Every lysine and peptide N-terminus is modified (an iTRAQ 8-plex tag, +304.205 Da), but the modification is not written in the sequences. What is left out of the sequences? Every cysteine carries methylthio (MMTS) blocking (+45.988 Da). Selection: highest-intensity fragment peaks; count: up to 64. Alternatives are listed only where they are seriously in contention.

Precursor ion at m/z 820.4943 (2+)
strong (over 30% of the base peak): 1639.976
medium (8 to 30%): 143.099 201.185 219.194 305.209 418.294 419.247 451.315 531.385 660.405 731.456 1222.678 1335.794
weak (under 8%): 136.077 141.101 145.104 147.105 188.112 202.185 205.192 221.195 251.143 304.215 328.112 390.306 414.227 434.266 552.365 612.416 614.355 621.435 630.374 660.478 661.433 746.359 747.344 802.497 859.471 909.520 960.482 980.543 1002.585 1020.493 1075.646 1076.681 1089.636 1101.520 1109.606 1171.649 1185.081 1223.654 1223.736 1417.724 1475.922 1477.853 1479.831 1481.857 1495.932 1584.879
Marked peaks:
y1: 451.315
y2: 552.365
y6: 909.520
y7: 980.543
y8: 1109.606
y9: 1222.678
b1: 418.294
b2: 531.385
b4: 731.456
b5: 802.497
b9-18: 1171.649
a1: 390.306
p: 1639.976
cleaved tag: 305.209
Match: LLEAAAQSTK
Certainty: high
Modifications: only the fixed ones; Formula: C58[13C]14H126N18[15N]2O22; Precursor error: -1.6 ppm; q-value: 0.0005; Protein's organism: Homo sapiens; Neutral mass: 1638.974 Da

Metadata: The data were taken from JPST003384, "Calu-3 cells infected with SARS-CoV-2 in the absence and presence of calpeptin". The material is from Homo sapiens. Sample details: strain: Calu-3; material: cells. The protease used was trypsin. What were the spectra measured on? TripleTOF 5600.